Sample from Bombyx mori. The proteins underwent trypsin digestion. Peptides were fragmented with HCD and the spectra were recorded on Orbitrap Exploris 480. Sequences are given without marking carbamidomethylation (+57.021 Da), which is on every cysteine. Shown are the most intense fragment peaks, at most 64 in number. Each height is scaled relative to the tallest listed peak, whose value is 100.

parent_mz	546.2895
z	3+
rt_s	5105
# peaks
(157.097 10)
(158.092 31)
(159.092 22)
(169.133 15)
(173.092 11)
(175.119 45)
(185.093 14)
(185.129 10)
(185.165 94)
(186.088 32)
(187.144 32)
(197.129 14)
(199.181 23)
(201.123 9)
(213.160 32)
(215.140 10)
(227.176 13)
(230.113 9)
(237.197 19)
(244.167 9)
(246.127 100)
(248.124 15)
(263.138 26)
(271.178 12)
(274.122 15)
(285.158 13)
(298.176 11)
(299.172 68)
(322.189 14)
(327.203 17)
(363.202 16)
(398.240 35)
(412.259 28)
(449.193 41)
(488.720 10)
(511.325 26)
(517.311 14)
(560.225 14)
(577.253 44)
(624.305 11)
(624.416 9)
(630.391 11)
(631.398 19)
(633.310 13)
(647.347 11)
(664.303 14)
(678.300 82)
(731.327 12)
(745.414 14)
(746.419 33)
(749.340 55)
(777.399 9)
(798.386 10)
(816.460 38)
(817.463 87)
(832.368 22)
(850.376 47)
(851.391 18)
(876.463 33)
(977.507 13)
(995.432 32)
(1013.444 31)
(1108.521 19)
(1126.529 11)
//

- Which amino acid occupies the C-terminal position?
  Residue: arginine (R).

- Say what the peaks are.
  y(1) +R 175.119
y(3) +NC 449.193
y(4) +Q 577.253
y(5) +T 678.300
y(6) +A 749.340
y(8) +YT 1013.444
y(9) +I 1126.529
b(2) +LV 213.160
b(3) +N 327.203
b(4) +A 398.240
b(5) +L 511.325
y(1)-17 158.092
y(4)-17 560.225
y(6)-18 731.327
y(7)-18 832.368
y(8)-18 995.432
y(9)-18 1108.521
a(2) 185.165
int. TA 173.092
int. AL 185.129
int. NA 186.088
int. LI-28 199.181
int. LI 227.176
int. TQ 230.113
int. VNA 285.158
int. NAL 299.172
int. NALI 412.259

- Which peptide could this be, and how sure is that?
  LVNALIYTATQNCR (prob. 99%)

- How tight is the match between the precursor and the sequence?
  Expected m/z 546.2874; deviation +3.9 ppm.

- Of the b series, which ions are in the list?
  b2, b3, b4 and b5.

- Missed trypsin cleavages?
  Count: 0.

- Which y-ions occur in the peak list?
  y1, y3, y4, y5, y6, y8 and y9.